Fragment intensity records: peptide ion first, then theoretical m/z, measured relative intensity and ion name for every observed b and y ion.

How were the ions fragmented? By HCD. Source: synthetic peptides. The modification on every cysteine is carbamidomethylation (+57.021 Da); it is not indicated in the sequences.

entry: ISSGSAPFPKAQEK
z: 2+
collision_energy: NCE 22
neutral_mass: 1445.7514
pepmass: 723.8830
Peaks
1. 1300.653:60 (b13)
2. 1246.643:90 (y12)
3. 1171.611:40 (b12)
4. 1159.611:50 (y11)
5. 1102.589:60 (y10)
6. 1043.552:20 (b11)
7. 1015.557:110 (y9)
8. 944.520:999 (y8)
9. 847.467:40 (y7)
10. 747.367:90 (b8)
11. 700.399:270 (y6)
12. 667.341:370 (y13(2+))
13. 650.830:40 (b13(2+))
14. 623.825:509 (y12(2+))
15. 600.299:30 (b7)
16. 580.309:90 (y11(2+))
17. 551.798:60 (y10(2+))
18. 508.282:50 (y9(2+))
19. 503.246:220 (b6)
20. 475.251:140 (y4)
21. 472.764:80 (y8(2+))
22. 432.209:30 (b5)
23. 404.214:50 (y3)
24. 276.155:70 (y2)
25. 201.123:70 (b2)
26. 147.113:70 (y1)
//

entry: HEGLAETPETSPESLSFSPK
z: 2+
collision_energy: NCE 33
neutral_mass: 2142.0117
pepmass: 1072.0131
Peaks
1. 1876.917:20 (y18)
2. 1706.812:100 (y16)
3. 1635.775:100 (y15)
4. 1578.728:40 (b15)
5. 1506.732:230 (y14)
6. 1405.685:999 (y13)
7. 1378.612:30 (b13)
8. 1308.632:30 (y12)
9. 1179.589:110 (y11)
10. 1152.517:270 (b11)
11. 1078.542:150 (y10)
12. 1065.485:90 (b10)
13. 991.509:420 (y9)
14. 964.437:120 (b9)
15. 835.394:30 (b8)
16. 765.414:180 (y7)
17. 738.342:909 (b7)
18. 733.326:30 (b14(2+))
19. 703.346:70 (y13(2+))
20. 678.382:90 (y6)
21. 637.294:649 (b6)
22. 565.298:330 (y5)
23. 508.251:500 (b5)
24. 478.266:130 (y4)
25. 437.214:539 (b4)
26. 331.198:420 (y3)
27. 324.130:310 (b3)
28. 267.109:959 (b2)
29. 244.166:749 (y2)
30. 147.113:120 (y1)
//

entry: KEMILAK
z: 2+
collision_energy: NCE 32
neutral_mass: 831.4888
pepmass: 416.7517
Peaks
1. 704.401:555 (y6)
2. 686.391:155 (b6)
3. 615.353:155 (b5)
4. 575.359:355 (y5)
5. 502.269:266 (b4)
6. 444.318:111 (y4)
7. 389.185:89 (b3)
8. 331.234:511 (y3)
9. 258.145:200 (b2)
10. 218.150:711 (y2)
11. 147.113:999 (y1)
//

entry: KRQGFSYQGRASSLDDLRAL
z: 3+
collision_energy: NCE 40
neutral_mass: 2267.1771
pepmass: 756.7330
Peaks
1. 1070.548:40 (y19(2+))
2. 1060.563:80 (y10)
3. 1052.527:40 (b9)
4. 995.506:40 (b8)
5. 992.498:70 (y18(2+))
6. 989.526:90 (y9)
7. 955.479:40 (b17(2+))
8. 902.494:70 (y8)
9. 899.958:120 (y16(2+))
10. 898.937:589 (b16(2+))
11. 867.447:40 (b7)
12. 841.424:280 (b15(2+))
13. 727.368:40 (b13(2+))
14. 702.378:70 (y6)
15. 604.818:90 (b10(2+))
16. 587.351:180 (y5)
17. 472.324:999 (y4)
18. 359.240:320 (y3)
19. 285.203:110 (b2)
20. 203.139:80 (y2)
21. 132.102:80 (y1)
//

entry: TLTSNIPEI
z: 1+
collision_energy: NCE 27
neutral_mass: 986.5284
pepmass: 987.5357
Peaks
1. 856.441:20 (b8)
2. 727.398:20 (b7)
3. 630.346:999 (b6)
4. 585.324:140 (y5)
5. 517.262:430 (b5)
6. 471.281:130 (y4)
7. 403.219:20 (b4)
8. 358.197:649 (y3)
9. 316.187:90 (b3)
10. 261.145:20 (y2)
11. 215.139:70 (b2)
//

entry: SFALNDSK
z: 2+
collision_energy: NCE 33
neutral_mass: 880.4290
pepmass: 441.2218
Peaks
1. 647.336:999 (y6)
2. 576.299:340 (y5)
3. 463.215:400 (y4)
4. 349.172:220 (y3)
5. 306.145:90 (b3)
6. 235.108:360 (b2)
7. 234.145:470 (y2)
8. 147.113:220 (y1)
//

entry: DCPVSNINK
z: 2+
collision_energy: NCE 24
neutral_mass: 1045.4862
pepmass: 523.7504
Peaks
1. 771.436:999 (y7)
2. 674.383:40 (y6)
3. 575.315:100 (y5)
4. 488.283:20 (y4)
5. 472.186:20 (b4)
6. 466.237:30 (y8(2+))
7. 386.222:350 (y7(2+))
8. 276.065:440 (b2)
9. 261.156:20 (y2)
//

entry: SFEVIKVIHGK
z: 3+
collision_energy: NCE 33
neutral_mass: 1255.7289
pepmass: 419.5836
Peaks
1. 893.593:110 (y8)
2. 794.525:490 (y7)
3. 681.441:989 (y6)
4. 585.356:130 (y10(2+))
5. 553.346:849 (y5)
6. 511.821:290 (y9(2+))
7. 463.219:60 (b4)
8. 454.277:539 (y4)
9. 447.300:160 (y8(2+))
10. 397.766:240 (y7(2+))
11. 364.150:210 (b3)
12. 341.193:999 (y3)
13. 277.176:20 (y5(2+))
14. 235.108:430 (b2)
15. 204.134:669 (y2)
16. 171.100:20 (y3(2+))
17. 147.113:320 (y1)
//

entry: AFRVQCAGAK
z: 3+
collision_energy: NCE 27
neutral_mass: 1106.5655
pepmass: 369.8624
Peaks
1. 890.430:80 (b8)
2. 762.372:50 (b6)
3. 733.366:40 (y7)
4. 634.298:30 (y6)
5. 602.341:150 (b5)
6. 518.771:999 (y9(2+))
7. 506.239:230 (y5)
8. 474.282:90 (b4)
9. 445.237:619 (y8(2+))
10. 381.689:30 (b6(2+))
11. 375.214:110 (b3)
12. 346.208:240 (y4)
13. 301.674:50 (b5(2+))
14. 275.171:280 (y3)
15. 253.623:10 (y5(2+))
16. 219.113:40 (b2)
17. 218.150:110 (y2)
18. 188.111:30 (b3(2+))
19. 147.113:250 (y1)
//

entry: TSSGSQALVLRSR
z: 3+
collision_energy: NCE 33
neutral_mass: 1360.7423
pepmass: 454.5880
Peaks
1. 814.526:10 (y7)
2. 743.489:10 (y6)
3. 630.855:350 (y12(2+))
4. 630.405:20 (y5)
5. 587.339:999 (y11(2+))
6. 543.823:330 (y10(2+))
7. 531.336:10 (y4)
8. 515.312:130 (y9(2+))
9. 471.796:70 (y8(2+))
10. 407.767:80 (y7(2+))
11. 372.248:20 (y6(2+))
12. 315.706:10 (y5(2+))
13. 262.151:20 (y2)
14. 189.087:120 (b2)
15. 175.119:30 (y1)
//

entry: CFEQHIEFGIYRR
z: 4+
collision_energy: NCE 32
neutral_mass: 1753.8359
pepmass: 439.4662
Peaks
1. 1053.584:10 (y8)
2. 940.500:30 (y7)
3. 811.457:40 (y6)
4. 724.376:110 (y11(2+))
5. 702.266:30 (b5)
6. 664.389:50 (y5)
7. 659.854:180 (y10(2+))
8. 607.367:20 (y4)
9. 595.825:539 (y9(2+))
10. 565.208:30 (b4)
11. 532.276:140 (y12(3+))
12. 527.296:999 (y8(2+))
13. 494.283:50 (y3)
14. 483.253:40 (y11(3+))
15. 470.754:759 (y7(2+))
16. 440.239:90 (y10(3+))
17. 437.149:70 (b3)
18. 406.232:519 (y6(2+))
19. 397.552:430 (y9(3+))
20. 351.637:40 (b5(2+))
21. 332.698:90 (y5(2+))
22. 331.220:20 (y2)
23. 308.106:80 (b2)
24. 247.645:10 (y3(2+))
25. 175.119:330 (y1)
//

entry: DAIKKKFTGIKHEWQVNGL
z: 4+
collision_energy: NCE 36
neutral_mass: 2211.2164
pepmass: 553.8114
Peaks
1. 906.002:170 (b15(2+))
2. 841.972:130 (b14(2+))
3. 748.933:160 (b13(2+))
4. 694.381:120 (b18(3+))
5. 684.411:50 (b12(2+))
6. 676.058:40 (y17(3+))
7. 638.363:70 (y16(3+))
8. 637.360:200 (b16(3+))
9. 615.882:50 (b11(2+))
10. 604.337:549 (b15(3+))
11. 595.665:40 (y15(3+))
12. 561.651:230 (b14(3+))
13. 556.345:80 (b5)
14. 551.835:60 (b10(2+))
15. 499.624:70 (b13(3+))
16. 495.293:80 (b9(2+))
17. 466.782:90 (b8(2+))
18. 428.250:30 (b4)
19. 416.258:90 (b7(2+))
20. 342.724:130 (b6(2+))
21. 303.166:70 (y3)
22. 300.155:80 (b3)
23. 189.123:629 (y2)
24. 187.071:280 (b2)
25. 132.102:999 (y1)
//